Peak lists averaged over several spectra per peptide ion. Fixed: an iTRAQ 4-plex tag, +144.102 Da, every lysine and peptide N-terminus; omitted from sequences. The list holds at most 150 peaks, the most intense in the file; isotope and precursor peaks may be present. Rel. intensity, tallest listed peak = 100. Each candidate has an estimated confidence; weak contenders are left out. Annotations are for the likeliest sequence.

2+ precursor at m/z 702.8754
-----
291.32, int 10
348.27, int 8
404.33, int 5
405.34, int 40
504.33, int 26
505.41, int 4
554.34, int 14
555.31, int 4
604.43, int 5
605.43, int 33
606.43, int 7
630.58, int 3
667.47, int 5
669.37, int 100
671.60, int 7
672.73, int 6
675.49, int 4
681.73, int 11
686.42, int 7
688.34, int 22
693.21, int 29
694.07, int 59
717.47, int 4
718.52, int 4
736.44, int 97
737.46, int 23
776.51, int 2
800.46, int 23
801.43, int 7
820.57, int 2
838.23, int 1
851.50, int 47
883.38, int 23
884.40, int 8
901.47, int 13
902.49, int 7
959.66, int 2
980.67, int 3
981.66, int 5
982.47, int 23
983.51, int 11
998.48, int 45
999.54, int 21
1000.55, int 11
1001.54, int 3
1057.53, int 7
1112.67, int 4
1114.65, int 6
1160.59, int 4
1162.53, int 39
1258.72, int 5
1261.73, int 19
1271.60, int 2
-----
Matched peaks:
ion	m/z
y1	291.32
y2	348.27
y3	405.34
y4	504.33
y4 isotope	505.41
b3	554.34
b3 isotope	555.31
y5	605.43
y5 isotope	606.43
b4	669.37
prec-H2O 2+	694.07
y6	736.44
y6 isotope	737.46
b5	800.46
b5 isotope	801.43
y7	851.50
b6-H2O	883.38
b6-H2O isotope	884.40
b6	901.47
b6 isotope	902.49
y8-H2O	980.67
y8-NH3	981.66
b7-H2O	982.47
b7-H2O isotope	983.51
y8	998.48
y8 isotope	999.54
b7	1000.55
b7 isotope	1001.54
b8	1057.53
b9	1114.65
Best hit: VYFDMTVGGK, probability 0.99
Molecular formula: C59[13C]6H101N13[15N]2O17S
Monoisotopic mass: 1403.7363 Da
Bond coverage: 8 of 9
Species: Arabidopsis thaliana

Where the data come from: Species: Arabidopsis thaliana. How were the ions fragmented? By CID. Fragments were measured at unit resolution, so match them within 0.5 m/z.